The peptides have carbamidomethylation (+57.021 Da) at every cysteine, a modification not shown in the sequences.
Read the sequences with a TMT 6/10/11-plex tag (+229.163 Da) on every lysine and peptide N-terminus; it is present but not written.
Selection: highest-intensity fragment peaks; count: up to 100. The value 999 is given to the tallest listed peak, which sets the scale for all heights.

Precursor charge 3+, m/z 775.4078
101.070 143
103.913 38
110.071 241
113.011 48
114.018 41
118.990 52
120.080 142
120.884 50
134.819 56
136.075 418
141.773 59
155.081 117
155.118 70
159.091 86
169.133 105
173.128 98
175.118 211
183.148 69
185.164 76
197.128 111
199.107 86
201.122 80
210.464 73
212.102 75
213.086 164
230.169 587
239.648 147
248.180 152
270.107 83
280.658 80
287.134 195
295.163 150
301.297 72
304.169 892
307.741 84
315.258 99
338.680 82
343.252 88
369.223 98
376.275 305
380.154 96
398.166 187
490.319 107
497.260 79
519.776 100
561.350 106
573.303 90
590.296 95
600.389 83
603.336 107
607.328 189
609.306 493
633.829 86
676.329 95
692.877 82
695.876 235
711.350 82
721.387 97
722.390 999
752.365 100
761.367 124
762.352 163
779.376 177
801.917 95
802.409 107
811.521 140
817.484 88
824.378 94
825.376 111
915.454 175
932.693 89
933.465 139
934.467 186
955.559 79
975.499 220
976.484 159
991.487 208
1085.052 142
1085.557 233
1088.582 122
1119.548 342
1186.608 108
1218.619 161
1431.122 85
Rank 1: SYELPDGQVITIGN[Deamidated]ERFR - very strong, 99%
Theoretical neutral mass: 2323.2011 Da
Error: +0.2 ppm
Cleavages seen: 11 of 17
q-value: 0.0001
Precursor neutral mass: 2323.202 Da
Residues whose order the peaks leave open: S1-E3, P5-D6, T11-I12, G13-N14, R16-F17
Ions assigned: 101.070 [Imm-Q], 120.080 [Imm-F], 136.075 [Imm-Y], 175.118 [y1], 213.086 [internal-PD], 230.169 [whole tag], 239.648 [y3++], 270.107 [internal-PDG], 295.163 [y4-H2O++], 304.169 [y4++], 398.166 [internal-PDGQ], 497.260 [y8++], 590.296 [y4-NH3], 603.336 [y10++], 607.328 [y4], 609.306 [b3], 695.876 [y12++], 722.390 [b4], 761.367 [y6-H2O], 762.352 [y6-NH3], 779.376 [y6], 801.917 [y14++], 934.467 [b6], 975.499 [y8-H2O], 976.484 [y8-NH3], 991.487 [b7], 1088.582 [y9-H2O], 1119.548 [b8], 1218.619 [b9]

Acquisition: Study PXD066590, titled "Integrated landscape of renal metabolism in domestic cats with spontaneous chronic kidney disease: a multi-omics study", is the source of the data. Sample species: Felis catus. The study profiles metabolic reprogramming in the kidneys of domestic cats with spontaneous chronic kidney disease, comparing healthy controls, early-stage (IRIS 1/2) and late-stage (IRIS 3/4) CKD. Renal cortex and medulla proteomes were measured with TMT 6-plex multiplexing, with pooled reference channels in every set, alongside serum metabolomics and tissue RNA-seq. Protein digestion was performed with trypsin. Data acquired on Orbitrap Fusion Lumos.